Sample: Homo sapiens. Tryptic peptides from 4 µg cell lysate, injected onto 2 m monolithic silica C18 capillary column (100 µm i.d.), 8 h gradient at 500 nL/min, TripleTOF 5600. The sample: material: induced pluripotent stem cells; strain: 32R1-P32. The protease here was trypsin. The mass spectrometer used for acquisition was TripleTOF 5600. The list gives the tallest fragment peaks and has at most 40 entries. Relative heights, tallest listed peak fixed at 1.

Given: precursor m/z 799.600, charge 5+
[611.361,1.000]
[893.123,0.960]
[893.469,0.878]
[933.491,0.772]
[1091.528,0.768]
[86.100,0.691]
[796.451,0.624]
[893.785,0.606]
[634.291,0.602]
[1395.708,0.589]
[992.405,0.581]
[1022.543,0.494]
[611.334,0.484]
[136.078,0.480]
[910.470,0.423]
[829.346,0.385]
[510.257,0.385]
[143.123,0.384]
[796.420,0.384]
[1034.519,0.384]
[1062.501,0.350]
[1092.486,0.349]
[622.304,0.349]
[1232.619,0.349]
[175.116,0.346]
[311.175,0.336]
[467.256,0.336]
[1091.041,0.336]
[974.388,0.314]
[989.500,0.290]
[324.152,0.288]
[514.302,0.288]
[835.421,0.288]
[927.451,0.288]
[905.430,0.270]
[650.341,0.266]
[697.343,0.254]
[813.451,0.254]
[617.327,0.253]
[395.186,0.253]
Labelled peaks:
* 175.12 = y1 +R
* 514.30 = y4 +PIE
* 611.36 = y5 +P
* 796.42 = y7 +GQ
* 933.49 = y8 +H
* 467.26 = y8++
* 1232.62 = y11 +GLE
* 1395.71 = y12 +Y
* 1091.04 = y18++
* 893.12 = y23+++
* 829.35 = b8
* 992.41 = b9 +Y
* 510.26 = b5-H2O
* 136.08 = Imm-Y
Candidate peptides:
- EGLVEGEDYVLLPAAAWHYLVSWYGLEHGQPPIER | good
Molecular formula: C187H269N45O53
Theoretical neutral mass: 3992.9737 Da
Intensity explained: 40%
Backbone bonds with an ion: 11 of 34
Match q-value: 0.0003
From protein: Ubiquitin carboxyl-terminal hydrolase 11 (USP11, P51784)
Taxon: Homo sapiens
Order not shown by the fragments: E1-D8, V10-L12, P13-W17, H18-W23, G25-E27, G29-Q30, P32-E34